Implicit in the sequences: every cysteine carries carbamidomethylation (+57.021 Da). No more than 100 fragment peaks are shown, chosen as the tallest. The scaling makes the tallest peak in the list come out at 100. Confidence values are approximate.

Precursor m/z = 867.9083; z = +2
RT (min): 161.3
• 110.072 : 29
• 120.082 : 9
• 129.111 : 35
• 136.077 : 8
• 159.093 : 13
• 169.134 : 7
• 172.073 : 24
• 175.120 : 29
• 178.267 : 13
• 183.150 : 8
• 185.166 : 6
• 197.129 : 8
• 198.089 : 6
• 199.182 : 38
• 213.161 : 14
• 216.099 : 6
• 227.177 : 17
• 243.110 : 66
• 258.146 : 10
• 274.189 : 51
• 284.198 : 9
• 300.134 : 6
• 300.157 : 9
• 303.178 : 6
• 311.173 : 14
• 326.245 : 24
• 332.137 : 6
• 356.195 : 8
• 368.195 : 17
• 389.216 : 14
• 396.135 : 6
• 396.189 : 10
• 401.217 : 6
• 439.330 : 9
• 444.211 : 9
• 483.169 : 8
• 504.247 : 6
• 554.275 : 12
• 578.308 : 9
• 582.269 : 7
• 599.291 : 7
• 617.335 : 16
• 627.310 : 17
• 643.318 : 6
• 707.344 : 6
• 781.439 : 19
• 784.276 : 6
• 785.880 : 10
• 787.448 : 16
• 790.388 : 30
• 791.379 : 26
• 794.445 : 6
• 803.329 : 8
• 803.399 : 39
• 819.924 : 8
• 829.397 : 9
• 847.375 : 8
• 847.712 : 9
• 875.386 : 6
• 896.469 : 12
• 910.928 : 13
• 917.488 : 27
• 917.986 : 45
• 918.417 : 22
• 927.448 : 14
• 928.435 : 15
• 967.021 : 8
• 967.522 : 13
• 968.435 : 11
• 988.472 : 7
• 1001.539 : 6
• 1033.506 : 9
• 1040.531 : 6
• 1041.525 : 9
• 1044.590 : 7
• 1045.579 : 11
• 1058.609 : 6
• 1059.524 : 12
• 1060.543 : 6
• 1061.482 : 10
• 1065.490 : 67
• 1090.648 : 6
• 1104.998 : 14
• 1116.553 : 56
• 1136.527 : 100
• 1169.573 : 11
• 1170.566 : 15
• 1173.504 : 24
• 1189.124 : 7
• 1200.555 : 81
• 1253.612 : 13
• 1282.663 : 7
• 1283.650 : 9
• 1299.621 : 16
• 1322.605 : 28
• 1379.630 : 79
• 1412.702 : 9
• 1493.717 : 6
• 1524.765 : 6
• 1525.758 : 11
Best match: GNALGWAFDGELDDVR
Probability: 99%
Formula: C76H111N21O26
Monoisotopic mass: 1733.8009 Da
Mass error: +0.7 ppm
Explained intensity: 36%
Residues whose order the peaks leave open: G1-N2, G10-E11
Peaks accounted for: 120.082 [F immonium]; 159.093 [W immonium]; 172.073 [b(2)]; 175.120 [y(1)]; 243.110 [b(3)]; 274.189 [y(2)]; 300.157 [int(GEL)]; 356.195 [b(4)]; 389.216 [y(3)]; 396.189 [b(5)-NH3]; 504.247 [y(4)]; 582.269 [b(6)-NH3]; 617.335 [y(5)]; 803.399 [y(7)]; 918.417 [y(8)]; 1065.490 [y(9)]; 1136.527 [y(10)]; 1322.605 [y(11)]; 1379.630 [y(12)]

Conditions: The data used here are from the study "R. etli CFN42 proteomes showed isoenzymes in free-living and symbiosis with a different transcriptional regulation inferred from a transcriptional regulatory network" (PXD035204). The sample derives from Rhizobium etli CFN 42. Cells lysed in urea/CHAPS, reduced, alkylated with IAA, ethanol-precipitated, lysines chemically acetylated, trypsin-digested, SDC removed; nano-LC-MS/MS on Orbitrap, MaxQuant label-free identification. Sample details: strain: CFN42; material: bacteroids from root nodules; setting: symbiosis with Phaseolus vulgaris; time: 18 days post-inoculation. Peptides were generated by digestion with trypsin. How were the spectra acquired? On LTQ, using HCD.